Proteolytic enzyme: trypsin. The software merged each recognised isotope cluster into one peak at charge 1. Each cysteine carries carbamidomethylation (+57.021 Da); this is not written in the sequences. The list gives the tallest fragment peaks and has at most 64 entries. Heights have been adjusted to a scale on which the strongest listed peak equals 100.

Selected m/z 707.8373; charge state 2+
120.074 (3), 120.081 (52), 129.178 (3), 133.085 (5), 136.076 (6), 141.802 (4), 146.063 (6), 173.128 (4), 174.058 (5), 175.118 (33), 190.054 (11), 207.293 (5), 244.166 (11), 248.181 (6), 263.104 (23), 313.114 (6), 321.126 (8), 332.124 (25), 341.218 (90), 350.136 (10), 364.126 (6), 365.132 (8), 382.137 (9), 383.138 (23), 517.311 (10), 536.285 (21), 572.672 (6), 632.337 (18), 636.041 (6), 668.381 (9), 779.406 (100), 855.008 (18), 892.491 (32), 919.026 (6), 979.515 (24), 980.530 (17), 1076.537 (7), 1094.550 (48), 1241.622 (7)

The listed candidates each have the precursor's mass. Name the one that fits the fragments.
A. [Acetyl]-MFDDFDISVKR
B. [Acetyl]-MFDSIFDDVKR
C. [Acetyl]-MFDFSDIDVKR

Option B: [Acetyl]-MFDSIFDDVKR. b and y ions matched: 6 for A, 10 for B and 7 for C.

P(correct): 0.99
Ion assignments: 120.081 F immonium; 146.063 a1+; 174.058 b1+; 175.118 y1+; 263.104 internal-FD; 321.126 b2+; 332.124 internal-FDS-H2O; 350.136 internal-FDS; 517.311 y4+; 632.337 y5+; 779.406 y6+; 892.491 y7+; 979.515 y8+; 1076.537 y9-H2O+; 1094.550 y9+; 1241.622 y10+